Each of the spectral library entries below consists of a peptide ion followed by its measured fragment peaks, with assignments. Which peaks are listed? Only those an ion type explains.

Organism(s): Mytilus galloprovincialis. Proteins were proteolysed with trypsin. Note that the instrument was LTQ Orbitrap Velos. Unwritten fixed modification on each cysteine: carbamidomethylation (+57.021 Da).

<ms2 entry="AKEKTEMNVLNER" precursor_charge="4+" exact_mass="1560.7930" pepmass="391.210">
<masses>418.205 175.119 516.262 466.728 531.287 458.215 401.177 240.134 507.751 932.448 158.092 304.160 200.139 258.145 507.253 183.112 409.706</masses>
<heights>100 25 23 22 14 13 10 10 9 9 8 7 7 6 3 3 3</heights>
<ion>"y_3+" "y_1+" "b_9++" "b_8++" "y_4+" "b_8-NH3++" "y_3-NH3+" "internal-KE-H2O" "b_9-NH3++" "b_8+" "y_1-NH3+" "y_2+" "b_2+" "internal-KE" "b_9-H2O++" "b_2-NH3+" "b_7++"</ion>
</ms2>
Assignment confidence: secure

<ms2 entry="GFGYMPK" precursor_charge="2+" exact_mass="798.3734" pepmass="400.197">
<masses>177.103 595.294 244.167 120.082 205.098 193.098 375.208 226.156 136.076 147.113 538.270 391.191 371.685 221.093 262.120 129.103 130.087 352.133 227.143</masses>
<heights>100 81 74 28 17 13 13 10 10 7 6 5 5 5 4 3 2 2 1</heights>
<ion>"a_2+" "y_5+" "y_2+" "imm. F" "b_2+" "internal-GY-CO" "y_3+" "y_2-H2O+" "imm. Y" "y_1+" "y_4+" "parent-H2O++" "y_6++" "internal-GY" "b_3+" "y_1-H2O+" "y_1-NH3+" "internal-GYM" "y_2-NH3+"</ion>
</ms2>
Assignment confidence: secure

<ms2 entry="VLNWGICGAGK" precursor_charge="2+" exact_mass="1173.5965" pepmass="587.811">
<masses>185.166 159.092 204.135 662.332 492.225 218.060 213.161 289.098 332.194 301.131 273.135 962.454 848.412 275.172 186.124 358.153 147.113 244.109 129.103 327.204 228.135 133.043 346.119 190.065 143.118 605.311 130.087 331.144 187.109 945.429 171.114 475.196</masses>
<heights>100 52 49 45 41 37 35 32 31 26 24 19 17 17 17 15 14 13 13 13 13 12 12 10 9 9 8 8 7 6 5 4</heights>
<ion>"a_2+" "imm. W" "y_2+" "y_7+" "y_5+" "internal-CG" "b_2+" "internal-CGA" "y_4+" "internal-NW" "internal-NW-CO" "y_9+" "y_8+" "y_3+" "y_2-H2O+" "internal-NWG" "y_1+" "internal-WG" "y_1-H2O+" "b_3+" "internal-LN" "imm. C(cam)" "internal-CGAG" "internal-CG-CO" "internal-GI-CO" "y_6+" "y_1-NH3+" "internal-GIC" "y_2-NH3+" "y_9-NH3+" "internal-GI" "y_5-NH3+"</ion>
</ms2>
Assignment confidence: secure

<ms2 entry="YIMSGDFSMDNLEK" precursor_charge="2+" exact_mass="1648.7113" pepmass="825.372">
<masses>249.161 136.077 260.089 277.156 258.147 276.157 503.286 361.121 120.082 334.109 391.130 389.242 343.164 407.160 1373.575 147.114 448.152 618.314 1242.539</masses>
<heights>100 50 22 18 16 7 6 6 6 5 5 4 4 3 3 3 3 3 3</heights>
<ion>"a_2+" "imm. Y" "internal-SGD" "b_2+" "y_2-H2O+" "y_2+" "y_4+" "internal-MDN" "imm. F" "internal-SMD" "internal-MSGD" "y_3+" "internal-DNL" "internal-SGDF" "y_12+" "y_1+" "internal-SMDN" "y_5+" "y_11+"</ion>
</ms2>
Assignment confidence: secure